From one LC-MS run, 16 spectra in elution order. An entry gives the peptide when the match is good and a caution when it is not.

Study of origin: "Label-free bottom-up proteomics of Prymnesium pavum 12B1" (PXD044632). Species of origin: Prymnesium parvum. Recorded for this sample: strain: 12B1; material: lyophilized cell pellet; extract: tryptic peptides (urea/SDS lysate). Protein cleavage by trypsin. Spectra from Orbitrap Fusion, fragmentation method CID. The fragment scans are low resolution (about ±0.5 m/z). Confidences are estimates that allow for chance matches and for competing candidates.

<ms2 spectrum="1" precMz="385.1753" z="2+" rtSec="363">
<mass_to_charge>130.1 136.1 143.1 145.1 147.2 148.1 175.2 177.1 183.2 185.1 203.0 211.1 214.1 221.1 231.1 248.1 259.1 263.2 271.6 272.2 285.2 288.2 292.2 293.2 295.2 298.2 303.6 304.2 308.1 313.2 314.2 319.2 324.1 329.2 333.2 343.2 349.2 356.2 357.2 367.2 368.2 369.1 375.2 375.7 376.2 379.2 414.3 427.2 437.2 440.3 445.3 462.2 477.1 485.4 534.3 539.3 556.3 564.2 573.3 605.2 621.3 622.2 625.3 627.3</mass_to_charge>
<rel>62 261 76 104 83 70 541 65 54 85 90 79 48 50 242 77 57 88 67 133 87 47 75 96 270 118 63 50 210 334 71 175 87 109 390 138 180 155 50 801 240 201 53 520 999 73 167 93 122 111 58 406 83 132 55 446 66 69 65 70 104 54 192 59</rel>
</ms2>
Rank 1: SGYEGTR - weak
Annotation: imm(Y) (136.1), b(2) (145.1), y(1) (175.2), y(2)-NH3 (259.1), b(3) (308.1), y(5)++ (313.2), y(3) (333.2), precursor-H2O++ (376.2), b(4) (437.2), y(4) (462.2), y(5) (625.3)

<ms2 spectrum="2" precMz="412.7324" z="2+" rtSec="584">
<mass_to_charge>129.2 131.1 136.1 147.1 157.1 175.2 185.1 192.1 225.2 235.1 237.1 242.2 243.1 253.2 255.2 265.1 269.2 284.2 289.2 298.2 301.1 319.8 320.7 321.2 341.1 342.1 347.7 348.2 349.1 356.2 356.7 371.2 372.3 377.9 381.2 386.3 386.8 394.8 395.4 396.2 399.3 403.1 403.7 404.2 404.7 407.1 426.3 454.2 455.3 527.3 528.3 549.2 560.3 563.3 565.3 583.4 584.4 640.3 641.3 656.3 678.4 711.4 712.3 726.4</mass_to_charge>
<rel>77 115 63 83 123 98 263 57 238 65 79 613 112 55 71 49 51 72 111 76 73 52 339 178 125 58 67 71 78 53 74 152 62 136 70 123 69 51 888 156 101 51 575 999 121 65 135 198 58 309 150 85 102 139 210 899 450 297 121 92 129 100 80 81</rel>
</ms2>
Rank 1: LQELGHK - strong
Annotation: y(1)-H2O (129.2), y(1) (147.1), b(2)-NH3 (225.2), b(2) (242.2), y(2) (284.2), y(3) (341.1), y(6)++ (356.2), b(3) (371.2), precursor-H2O++ (404.2), y(4) (454.2), y(4) M+1 (455.3), y(5)-H2O (565.3), y(5) (583.4), y(5) M+1 (584.4), b(6) (678.4), y(6) (711.4)

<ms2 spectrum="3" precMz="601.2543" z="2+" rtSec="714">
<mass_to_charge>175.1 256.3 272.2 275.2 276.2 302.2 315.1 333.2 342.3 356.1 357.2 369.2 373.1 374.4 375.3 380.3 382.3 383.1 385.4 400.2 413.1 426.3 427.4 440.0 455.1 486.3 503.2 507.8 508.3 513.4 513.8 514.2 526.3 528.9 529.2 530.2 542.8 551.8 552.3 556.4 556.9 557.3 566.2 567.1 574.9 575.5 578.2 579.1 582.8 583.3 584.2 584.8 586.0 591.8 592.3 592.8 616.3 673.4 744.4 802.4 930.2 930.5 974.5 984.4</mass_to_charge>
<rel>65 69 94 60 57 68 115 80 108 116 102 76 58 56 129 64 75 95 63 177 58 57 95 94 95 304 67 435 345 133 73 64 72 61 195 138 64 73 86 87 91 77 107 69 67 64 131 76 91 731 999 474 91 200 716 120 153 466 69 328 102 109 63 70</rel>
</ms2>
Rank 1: no peptide assigned

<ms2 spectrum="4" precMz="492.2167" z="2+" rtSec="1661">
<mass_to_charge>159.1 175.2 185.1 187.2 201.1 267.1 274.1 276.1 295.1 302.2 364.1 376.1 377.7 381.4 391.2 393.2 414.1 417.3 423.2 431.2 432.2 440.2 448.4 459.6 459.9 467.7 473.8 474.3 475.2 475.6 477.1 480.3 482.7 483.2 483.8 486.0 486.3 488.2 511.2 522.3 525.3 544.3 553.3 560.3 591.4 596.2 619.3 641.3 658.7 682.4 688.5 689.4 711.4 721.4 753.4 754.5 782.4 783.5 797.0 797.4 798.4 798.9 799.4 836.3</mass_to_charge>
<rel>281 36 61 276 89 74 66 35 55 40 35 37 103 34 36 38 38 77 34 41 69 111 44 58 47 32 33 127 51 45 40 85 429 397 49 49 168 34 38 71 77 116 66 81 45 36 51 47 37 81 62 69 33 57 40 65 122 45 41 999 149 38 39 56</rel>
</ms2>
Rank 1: SVDEGDSFK - strong
Annotation: a(2) (159.1), b(2) (187.2), a(3) (274.1), b(3) (302.2), y(3) (381.4), b(4) (431.2), precursor-H2O++ (483.2), b(5) (488.2), y(5) (553.3), y(6) (682.4), y(7) (797.4), y(7) M+1 (798.4)

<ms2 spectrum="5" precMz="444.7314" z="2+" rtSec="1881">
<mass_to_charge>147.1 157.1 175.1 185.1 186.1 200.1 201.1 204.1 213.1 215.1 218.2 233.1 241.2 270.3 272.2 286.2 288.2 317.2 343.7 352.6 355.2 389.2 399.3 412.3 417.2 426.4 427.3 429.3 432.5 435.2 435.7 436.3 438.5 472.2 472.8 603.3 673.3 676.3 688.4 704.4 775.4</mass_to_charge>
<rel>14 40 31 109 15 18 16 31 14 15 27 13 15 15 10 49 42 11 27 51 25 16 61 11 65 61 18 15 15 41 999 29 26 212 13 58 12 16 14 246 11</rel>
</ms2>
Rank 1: LATMPAER - moderate
Annotation: y(1) (175.1), b(2) (185.1), y(6)-H2O++ (343.7), y(6)++ (352.6), b(4)-H2O (399.3), b(4) (417.2), precursor-H2O++ (435.7), y(4) (472.2), y(5) (603.3), y(6) (704.4)

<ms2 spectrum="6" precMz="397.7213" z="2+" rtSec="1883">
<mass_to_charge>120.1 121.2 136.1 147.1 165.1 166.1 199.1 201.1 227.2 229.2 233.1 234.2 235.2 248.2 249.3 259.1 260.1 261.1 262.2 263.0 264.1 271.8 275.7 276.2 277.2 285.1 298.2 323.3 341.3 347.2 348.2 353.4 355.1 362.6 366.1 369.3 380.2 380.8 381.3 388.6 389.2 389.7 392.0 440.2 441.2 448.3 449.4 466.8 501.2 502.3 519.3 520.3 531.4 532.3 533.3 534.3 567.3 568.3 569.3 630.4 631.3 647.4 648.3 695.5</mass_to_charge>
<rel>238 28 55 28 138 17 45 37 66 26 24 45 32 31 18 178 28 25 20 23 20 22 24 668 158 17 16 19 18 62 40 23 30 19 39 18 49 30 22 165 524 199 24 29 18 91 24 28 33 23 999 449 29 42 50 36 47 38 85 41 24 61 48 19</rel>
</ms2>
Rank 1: FQATISK - weak or FQATLSK - very weak
Annotation for the leading candidate: y(1) (147.1), y(2) (234.2), a(2) (248.2), b(2)-NH3 (259.1), b(2) (276.2), precursor-H2O++ (388.6), y(4) (448.3), y(4) M+1 (449.4), y(5) (519.3), y(5) M+1 (520.3), a(5) (533.3), y(6) (647.4)

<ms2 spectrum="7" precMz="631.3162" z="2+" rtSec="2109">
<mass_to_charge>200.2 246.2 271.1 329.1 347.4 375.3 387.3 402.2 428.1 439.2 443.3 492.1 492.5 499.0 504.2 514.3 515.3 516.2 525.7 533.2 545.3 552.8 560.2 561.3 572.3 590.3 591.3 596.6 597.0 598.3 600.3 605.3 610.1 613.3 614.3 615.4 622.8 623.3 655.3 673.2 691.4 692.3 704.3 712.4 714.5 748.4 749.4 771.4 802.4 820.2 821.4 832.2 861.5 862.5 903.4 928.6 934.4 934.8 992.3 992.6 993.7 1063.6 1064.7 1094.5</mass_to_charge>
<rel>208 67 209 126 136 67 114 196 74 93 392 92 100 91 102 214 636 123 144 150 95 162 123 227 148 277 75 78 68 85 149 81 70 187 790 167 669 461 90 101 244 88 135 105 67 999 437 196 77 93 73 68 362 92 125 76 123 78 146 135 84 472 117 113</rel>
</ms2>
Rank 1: none found

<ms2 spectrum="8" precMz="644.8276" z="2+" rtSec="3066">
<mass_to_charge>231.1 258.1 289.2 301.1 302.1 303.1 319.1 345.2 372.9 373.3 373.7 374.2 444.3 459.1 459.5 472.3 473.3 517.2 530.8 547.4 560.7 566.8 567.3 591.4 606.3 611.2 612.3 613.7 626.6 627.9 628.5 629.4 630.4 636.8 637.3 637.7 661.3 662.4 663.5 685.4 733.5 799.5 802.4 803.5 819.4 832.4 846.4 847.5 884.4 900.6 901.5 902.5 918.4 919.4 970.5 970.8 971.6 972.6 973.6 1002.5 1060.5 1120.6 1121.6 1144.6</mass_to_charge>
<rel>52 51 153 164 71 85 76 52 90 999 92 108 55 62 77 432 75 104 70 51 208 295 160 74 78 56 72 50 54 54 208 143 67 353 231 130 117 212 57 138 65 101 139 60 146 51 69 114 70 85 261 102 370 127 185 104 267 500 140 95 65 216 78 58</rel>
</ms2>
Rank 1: unassigned

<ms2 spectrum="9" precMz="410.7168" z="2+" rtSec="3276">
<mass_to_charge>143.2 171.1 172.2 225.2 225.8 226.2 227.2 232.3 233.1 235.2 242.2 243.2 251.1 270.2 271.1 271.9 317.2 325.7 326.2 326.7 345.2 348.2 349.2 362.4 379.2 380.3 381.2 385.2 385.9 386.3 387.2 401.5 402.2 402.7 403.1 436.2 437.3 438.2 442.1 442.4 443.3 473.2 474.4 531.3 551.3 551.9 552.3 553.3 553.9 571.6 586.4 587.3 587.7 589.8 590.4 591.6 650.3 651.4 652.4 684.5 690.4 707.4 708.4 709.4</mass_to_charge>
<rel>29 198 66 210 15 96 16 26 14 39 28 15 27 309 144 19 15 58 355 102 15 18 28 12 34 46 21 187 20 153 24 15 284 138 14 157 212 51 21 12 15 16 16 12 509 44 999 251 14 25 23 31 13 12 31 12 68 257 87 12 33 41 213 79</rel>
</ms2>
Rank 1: no confident match

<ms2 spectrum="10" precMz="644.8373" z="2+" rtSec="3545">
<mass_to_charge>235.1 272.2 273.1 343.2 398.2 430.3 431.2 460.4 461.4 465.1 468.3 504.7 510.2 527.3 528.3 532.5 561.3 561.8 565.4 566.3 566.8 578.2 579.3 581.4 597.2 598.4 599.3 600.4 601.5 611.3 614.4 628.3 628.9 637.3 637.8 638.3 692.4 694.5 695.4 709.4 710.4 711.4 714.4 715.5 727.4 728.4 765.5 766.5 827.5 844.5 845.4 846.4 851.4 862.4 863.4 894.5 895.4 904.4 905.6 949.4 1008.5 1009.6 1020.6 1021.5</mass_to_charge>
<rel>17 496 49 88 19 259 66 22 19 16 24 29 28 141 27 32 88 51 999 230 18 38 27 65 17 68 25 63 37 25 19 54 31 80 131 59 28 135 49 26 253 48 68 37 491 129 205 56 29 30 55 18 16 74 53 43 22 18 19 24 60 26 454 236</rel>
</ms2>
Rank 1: LGAPSPGQHAPTR - moderate
Annotation: y(5) (581.4), y(6)-NH3 (692.4), y(6) (709.4), b(9)-H2O (827.5)

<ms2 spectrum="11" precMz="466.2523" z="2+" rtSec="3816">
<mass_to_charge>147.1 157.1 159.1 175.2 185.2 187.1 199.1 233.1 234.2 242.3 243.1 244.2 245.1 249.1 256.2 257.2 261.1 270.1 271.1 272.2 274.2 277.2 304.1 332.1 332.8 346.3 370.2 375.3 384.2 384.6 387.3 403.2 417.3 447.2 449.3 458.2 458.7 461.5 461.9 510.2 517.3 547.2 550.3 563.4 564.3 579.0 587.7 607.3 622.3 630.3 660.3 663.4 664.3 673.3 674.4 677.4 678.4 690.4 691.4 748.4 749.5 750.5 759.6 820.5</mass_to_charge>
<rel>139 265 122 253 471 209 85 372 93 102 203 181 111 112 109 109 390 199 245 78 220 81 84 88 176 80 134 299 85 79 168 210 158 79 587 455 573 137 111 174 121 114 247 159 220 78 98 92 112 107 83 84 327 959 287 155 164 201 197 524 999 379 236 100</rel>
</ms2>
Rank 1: no confident match

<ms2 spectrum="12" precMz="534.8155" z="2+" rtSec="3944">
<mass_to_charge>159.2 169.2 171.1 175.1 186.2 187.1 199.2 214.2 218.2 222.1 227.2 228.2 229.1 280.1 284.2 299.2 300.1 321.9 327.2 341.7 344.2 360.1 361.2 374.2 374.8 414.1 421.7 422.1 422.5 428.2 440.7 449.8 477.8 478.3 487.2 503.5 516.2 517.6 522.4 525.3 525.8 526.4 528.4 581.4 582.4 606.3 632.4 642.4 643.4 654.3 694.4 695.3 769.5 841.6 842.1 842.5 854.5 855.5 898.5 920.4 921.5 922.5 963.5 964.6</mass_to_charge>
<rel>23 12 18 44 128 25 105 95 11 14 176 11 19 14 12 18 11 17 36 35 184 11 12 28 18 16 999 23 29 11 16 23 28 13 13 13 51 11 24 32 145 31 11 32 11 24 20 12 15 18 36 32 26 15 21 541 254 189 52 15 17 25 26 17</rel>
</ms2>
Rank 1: ILPLEEVQK - moderate
Annotation: a(2) (199.2), b(2) (227.2), y(3) (374.2), y(7)++ (421.7), precursor-H2O++ (525.8), y(5) (632.4), y(7) (842.5), b(8) (922.5)

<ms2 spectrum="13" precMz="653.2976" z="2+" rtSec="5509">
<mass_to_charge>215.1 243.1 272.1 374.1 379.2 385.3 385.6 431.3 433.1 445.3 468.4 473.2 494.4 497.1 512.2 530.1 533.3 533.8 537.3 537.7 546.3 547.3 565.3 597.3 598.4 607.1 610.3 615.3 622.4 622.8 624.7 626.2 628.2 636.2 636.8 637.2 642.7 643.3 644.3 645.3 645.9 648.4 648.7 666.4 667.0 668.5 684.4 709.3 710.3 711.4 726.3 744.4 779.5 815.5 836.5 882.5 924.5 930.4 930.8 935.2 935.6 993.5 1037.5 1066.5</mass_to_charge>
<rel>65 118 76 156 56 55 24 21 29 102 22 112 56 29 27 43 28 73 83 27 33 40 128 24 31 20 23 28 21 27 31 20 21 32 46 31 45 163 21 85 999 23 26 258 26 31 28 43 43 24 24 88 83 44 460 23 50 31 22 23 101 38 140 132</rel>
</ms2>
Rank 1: not identified

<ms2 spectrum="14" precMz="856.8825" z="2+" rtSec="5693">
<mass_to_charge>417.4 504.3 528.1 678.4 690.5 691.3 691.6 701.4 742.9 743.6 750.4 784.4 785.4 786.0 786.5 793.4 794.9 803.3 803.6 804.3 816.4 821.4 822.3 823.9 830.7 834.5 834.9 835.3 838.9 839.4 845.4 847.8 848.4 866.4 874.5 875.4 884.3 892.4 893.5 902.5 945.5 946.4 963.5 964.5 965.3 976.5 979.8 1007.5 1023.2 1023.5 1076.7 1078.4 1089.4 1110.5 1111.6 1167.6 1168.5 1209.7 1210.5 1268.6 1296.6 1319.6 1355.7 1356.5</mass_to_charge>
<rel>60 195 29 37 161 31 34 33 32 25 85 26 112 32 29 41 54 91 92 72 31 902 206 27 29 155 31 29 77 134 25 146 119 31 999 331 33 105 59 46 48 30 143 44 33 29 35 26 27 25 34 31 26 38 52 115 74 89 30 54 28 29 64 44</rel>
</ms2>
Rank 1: unidentified

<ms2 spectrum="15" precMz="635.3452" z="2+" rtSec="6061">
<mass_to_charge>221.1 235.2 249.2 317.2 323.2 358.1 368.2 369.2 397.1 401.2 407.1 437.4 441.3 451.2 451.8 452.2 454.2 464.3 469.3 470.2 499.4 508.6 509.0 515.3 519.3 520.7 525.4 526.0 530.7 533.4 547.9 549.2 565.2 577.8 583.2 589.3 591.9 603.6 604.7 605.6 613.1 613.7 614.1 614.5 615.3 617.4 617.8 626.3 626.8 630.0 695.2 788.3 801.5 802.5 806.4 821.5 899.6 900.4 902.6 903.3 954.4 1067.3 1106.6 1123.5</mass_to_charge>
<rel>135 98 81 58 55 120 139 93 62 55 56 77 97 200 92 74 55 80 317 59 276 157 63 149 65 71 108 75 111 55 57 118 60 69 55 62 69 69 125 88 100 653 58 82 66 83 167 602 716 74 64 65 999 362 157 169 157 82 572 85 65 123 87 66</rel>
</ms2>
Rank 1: YGFTPLM[+15.9949]LAIK - strong
Annotation: b(2) (221.1), b(3) (368.2), y(7)++ (401.2), a(4) (441.3), b(4)-H2O (451.2), y(8)++ (451.8), b(4) (469.3), b(4) M+1 (470.2), y(9)++ (525.4), precursor-H2O++ (626.8), y(7) (801.5), y(7) M+1 (802.5), y(8) (902.6), y(10) (1106.6), b(10) (1123.5)

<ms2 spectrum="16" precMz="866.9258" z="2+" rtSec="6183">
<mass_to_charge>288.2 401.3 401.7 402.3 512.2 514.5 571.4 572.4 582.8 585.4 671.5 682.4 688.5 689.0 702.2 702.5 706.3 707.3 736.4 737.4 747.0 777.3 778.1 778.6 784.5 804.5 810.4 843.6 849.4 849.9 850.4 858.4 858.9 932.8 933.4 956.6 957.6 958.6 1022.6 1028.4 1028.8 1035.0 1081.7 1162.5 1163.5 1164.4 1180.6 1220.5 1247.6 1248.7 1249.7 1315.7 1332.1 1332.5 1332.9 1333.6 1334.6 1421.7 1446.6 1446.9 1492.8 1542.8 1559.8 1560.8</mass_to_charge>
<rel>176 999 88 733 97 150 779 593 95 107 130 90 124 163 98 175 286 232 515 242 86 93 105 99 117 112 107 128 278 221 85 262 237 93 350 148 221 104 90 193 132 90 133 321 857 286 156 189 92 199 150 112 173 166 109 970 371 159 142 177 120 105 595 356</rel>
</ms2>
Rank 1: unassigned